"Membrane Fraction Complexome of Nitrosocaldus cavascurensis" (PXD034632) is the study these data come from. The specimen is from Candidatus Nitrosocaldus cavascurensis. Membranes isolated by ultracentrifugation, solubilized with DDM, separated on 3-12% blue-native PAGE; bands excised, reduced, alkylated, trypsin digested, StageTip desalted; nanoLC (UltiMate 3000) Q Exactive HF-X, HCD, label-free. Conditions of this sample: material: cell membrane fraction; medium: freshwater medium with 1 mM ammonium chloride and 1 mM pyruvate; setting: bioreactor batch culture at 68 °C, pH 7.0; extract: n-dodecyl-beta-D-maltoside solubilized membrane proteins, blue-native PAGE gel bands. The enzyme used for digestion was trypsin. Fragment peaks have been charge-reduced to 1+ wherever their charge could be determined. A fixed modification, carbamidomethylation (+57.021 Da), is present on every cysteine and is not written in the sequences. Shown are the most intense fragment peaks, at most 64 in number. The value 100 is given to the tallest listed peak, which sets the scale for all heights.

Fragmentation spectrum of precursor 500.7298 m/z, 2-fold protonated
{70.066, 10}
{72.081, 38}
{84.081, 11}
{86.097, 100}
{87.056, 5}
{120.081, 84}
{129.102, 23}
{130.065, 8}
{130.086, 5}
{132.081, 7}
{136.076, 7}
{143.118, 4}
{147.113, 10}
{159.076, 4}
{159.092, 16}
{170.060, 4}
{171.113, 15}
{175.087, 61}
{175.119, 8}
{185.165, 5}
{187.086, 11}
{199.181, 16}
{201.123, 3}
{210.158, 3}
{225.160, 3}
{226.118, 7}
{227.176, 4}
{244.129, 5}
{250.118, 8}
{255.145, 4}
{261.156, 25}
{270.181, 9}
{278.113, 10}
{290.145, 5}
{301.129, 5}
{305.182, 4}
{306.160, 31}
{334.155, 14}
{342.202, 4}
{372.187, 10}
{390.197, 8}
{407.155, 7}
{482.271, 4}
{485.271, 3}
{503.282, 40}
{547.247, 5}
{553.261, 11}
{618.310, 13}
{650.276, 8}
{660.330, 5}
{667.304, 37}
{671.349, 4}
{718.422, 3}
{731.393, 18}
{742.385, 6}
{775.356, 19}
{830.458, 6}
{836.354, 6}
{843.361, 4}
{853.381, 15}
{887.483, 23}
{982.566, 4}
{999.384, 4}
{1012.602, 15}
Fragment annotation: 147.113 y1 | 261.156 y2 | 390.197 y3 | 553.261 y4 | 667.304 y5 | 853.381 y6 | 334.155 b2 | 129.102 y1-H2O | 130.086 y1-NH3 | 244.129 y2-NH3 | 372.187 y3-H2O | 650.276 y5-NH3 | 836.354 y6-NH3 | 306.160 a2 | 407.155 internal NYE | 84.081 imm. K-NH3 | 87.056 imm. N | 120.081 imm. F | 136.076 imm. Y | 159.092 imm. W
First choice: FWNYENK (confidence 99%)
Modified residues: none | Chemical formula: C48H61N11O13 | Precursor mass error: +0.0 ppm | Protein: Peptide/opine/nickel ABC uptake transporter, substrate-binding protein (NCAV_0776, A0A2K5AQR5) | Residues whose order the peaks leave open: none